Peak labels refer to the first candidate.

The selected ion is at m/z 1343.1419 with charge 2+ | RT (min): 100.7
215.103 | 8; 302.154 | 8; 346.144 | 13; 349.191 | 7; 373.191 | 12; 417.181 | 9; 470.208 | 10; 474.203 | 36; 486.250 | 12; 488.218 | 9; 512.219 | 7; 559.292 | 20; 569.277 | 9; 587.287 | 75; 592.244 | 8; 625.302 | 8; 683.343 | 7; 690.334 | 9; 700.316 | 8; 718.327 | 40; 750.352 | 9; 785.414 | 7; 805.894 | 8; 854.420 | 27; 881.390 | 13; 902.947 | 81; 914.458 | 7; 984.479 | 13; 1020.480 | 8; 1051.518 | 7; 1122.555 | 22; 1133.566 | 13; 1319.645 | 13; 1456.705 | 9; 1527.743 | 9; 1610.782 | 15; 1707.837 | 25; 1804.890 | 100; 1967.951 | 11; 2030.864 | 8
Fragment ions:
215.10 b(2)
302.15 internal VMA
346.14 b(3)
349.19 y(3)
373.19 internal MAGL
417.18 b(4)
474.20 b(5)
486.25 y(4)
559.29 a(6)
569.28 b(6)-H2O
587.29 b(6)
683.34 internal PPPLYD
690.33 a(7)
700.32 b(7)-H2O
718.33 b(7)
785.41 y(6)
805.89 y(13)(2+)
854.42 y(14)(2+)
881.39 b(8)
902.95 y(15)(2+)
914.46 y(7)
984.48 y(16)(2+)
1051.52 y(8)
1122.56 y(9)
1610.78 y(13)
1707.84 y(14)
1804.89 y(15)
1967.95 y(16)
Peptide call: DVMAGLMYPPPLYDAHELWHAMK, almost certain
PTMs: none | Formula: C124H181N29O32S3 | Monoisotopic mass: 2684.2590 Da | Share of listed intensity explained: 84% | Backbone bonds with an ion: 15 of 22 | From protein: Annexin A10 (ANXA10, Q9UJ72) | Location: 81-103 | Species: Homo sapiens | Residues the ladder does not order: D1-V2, P11-D14, L18-W19, A21-K23

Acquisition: Organism: Homo sapiens. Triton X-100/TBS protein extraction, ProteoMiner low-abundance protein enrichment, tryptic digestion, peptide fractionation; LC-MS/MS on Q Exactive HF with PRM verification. Recorded for this sample: material: bladder tissue; method: LC-MS/MS, Q Exactive HF. Proteolytic enzyme: trypsin. Tandem mass spectra were obtained by HCD.